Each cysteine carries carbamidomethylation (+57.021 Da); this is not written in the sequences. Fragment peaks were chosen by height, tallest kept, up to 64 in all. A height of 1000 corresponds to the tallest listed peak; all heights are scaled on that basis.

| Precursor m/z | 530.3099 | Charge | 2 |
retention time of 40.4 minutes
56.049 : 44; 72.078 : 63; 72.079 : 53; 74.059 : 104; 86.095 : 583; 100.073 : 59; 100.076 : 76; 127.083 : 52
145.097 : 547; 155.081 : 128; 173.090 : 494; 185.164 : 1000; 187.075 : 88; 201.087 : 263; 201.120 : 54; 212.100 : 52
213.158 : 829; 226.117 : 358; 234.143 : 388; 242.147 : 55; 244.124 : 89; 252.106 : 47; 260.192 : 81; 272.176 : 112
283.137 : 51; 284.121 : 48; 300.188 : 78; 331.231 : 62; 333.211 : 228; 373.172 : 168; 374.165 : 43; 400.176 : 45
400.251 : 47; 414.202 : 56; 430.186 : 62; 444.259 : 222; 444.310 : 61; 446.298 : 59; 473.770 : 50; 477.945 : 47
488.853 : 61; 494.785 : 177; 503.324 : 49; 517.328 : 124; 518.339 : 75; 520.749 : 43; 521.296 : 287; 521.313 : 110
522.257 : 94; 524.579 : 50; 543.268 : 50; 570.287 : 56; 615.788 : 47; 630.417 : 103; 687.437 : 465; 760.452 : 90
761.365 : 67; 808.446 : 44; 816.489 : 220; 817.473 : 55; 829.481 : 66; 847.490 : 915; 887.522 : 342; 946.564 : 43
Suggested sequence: ATAEGLALVSK (0.99)
Molecular formula: C46H82N12O16
Calculated mass: 1058.5972 Da
Precursor mass error: +7.6 ppm
Share of listed intensity explained: 71%
Bond coverage: 9 of 10
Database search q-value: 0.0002
Stretches of unproven order: S10-K11
Peaks accounted for: Imm-V 72.079, Imm-T 74.059, Imm-L/I 86.095, a2 145.097, b2-H2O 155.081, b2 173.090, int. LV-CO 185.164, int. AE 201.087, int. LV 213.158, b3-H2O 226.117, y2 234.143, int. GLA 242.147, b3 244.124, int. LVS 300.188, y3 333.211, b4 373.172, b5 430.186, y9^2 444.259, y4 446.298, y10^2 494.785, y5 517.328, prec-H2O^2 521.296, b6 543.268, y6 630.417, y7 687.437, b9-H2O 808.446, y8 816.489, y9 887.522

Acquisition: The sample comes from Morus alba. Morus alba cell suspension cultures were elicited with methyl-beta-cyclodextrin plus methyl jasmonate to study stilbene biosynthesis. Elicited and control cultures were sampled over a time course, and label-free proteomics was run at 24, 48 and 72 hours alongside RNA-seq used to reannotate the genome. Proteins were subjected to digestion with trypsin. Fragmentation was carried out by CID, with 6550 iFunnel Q-TOF LC/MS as the instrument.